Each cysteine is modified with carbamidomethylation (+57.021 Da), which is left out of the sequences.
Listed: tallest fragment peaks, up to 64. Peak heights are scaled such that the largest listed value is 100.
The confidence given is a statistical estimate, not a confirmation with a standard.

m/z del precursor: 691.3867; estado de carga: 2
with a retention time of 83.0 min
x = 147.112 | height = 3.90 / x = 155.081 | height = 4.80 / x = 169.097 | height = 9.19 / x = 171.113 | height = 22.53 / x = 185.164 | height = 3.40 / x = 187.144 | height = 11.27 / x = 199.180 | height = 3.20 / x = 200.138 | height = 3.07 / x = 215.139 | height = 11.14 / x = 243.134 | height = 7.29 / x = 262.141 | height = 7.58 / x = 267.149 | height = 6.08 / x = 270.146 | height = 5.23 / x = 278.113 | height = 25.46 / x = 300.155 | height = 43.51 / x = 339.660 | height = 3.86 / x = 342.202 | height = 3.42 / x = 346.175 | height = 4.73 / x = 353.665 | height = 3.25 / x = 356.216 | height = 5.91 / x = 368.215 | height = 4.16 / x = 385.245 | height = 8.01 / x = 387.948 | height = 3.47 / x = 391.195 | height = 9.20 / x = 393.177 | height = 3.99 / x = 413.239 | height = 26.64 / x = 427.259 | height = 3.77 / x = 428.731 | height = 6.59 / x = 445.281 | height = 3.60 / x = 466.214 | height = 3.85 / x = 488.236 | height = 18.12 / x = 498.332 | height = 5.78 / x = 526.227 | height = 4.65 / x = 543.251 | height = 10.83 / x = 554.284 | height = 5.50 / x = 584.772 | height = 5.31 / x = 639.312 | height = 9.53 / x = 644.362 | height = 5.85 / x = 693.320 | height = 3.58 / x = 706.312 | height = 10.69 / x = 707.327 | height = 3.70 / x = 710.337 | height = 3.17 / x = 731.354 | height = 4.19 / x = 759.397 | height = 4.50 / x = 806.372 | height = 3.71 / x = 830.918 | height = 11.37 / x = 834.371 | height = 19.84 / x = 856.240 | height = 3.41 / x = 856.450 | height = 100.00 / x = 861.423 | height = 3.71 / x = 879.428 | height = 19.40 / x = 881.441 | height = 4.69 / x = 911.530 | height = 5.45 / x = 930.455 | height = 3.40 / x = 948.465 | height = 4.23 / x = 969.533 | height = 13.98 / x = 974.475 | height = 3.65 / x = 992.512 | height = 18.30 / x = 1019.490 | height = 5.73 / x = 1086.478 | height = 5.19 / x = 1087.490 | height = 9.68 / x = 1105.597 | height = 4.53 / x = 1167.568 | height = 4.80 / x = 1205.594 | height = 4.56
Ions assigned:
| m/z | ion |
|---|---|
| 147.11 | y1 |
| 445.28 | y4 |
| 759.40 | y8 |
| 856.45 | y9 |
| 428.73 | y9++ |
| 969.53 | y10 |
| 171.11 | b2 |
| 300.16 | b3 |
| 413.24 | b4 |
| 200.14 | y2-H2O |
| 385.25 | a4 |
| 342.20 | int(VEL) |
| 356.22 | int(ELL) |
| 526.23 | int(PDGAAN) |
Candidate peptides:
* AVELLPDGAANLAK: secure, 99%
Elemental formula: C61H104N16O20
Calculated monoisotopic mass: 1380.7613 Da
Mass error: -1.8 ppm
Measured neutral mass: 1380.759 Da
Order taken from the database: A1-V2, D7-A10, N11-A13

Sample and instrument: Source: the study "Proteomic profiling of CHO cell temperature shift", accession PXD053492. The sample under study is from Cricetulus griseus. Sample details: strain: CHO-K1 (monoclonal antibody producing); material: cells; medium: SFM-II; treatment: 37 °C (no shift). Protein digestion was performed with trypsin. Recorded with HCD fragmentation (instrument: Orbitrap Eclipse).